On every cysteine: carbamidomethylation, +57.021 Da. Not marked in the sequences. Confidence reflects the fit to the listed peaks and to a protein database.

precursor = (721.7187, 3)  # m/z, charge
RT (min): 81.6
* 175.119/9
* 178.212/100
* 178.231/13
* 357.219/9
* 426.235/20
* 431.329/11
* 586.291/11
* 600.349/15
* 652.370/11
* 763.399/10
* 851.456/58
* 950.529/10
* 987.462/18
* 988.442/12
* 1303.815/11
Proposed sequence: K[+114.0429]MAAGDIGELLVPHMPTIR
Probability correct: 0.60
Observed mass: 2162.134 Da
What each peak is:
m/z 175.119: y1+
m/z 426.235: y7++
m/z 851.456: y7+
m/z 950.529: y8+
m/z 987.462: b9+

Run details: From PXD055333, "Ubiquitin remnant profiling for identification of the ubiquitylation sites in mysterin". The sample was taken from Homo sapiens. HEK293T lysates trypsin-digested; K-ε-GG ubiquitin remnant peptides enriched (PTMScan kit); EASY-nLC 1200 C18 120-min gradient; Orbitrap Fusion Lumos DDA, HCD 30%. Experimental condition: strain: HEK293T; material: cells; genotype: mysterin RZ finger mutant (H4509A) overexpression; extract: K-ε-GG ubiquitin remnant peptide enrichment. The protein sample was treated with trypsin for digestion. Mass spectrometer: Orbitrap Fusion Lumos. Fragmentation method: HCD.